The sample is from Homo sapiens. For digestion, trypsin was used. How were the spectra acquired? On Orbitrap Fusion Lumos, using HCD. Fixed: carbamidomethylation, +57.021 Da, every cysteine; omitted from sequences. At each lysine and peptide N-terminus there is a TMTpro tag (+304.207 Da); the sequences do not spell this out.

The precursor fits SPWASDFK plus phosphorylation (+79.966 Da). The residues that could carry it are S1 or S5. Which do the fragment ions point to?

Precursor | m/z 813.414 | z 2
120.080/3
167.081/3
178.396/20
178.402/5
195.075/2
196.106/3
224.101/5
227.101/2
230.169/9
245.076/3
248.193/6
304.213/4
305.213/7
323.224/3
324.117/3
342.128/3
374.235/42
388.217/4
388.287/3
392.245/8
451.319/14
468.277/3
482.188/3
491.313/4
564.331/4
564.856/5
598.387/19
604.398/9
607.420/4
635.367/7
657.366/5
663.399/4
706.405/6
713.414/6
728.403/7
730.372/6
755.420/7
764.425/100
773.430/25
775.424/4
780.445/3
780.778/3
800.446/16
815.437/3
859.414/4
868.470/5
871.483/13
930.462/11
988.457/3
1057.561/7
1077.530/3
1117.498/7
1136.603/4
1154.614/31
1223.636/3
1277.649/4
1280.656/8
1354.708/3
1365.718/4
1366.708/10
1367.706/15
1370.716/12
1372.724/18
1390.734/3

S1 is the site: S(+79.97)PWASDFK. Agreement with y4 at 800.446, y5 at 871.483 and y7 at 1154.614 is found for S1 but not for S5.

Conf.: 99%
Marked peaks:
120.080 → Imm-F
305.213 → whole tag
451.319 → y1
598.387 → y2
657.366 → b3-H3PO4
713.414 → y3
728.403 → b4-H3PO4
764.425 → prec-H3PO4++
800.446 → y4
815.437 → b5-H3PO4
871.483 → y5
930.462 → b6-H3PO4
1057.561 → y6
1077.530 → b7-H3PO4
1136.603 → y7-H2O
1154.614 → y7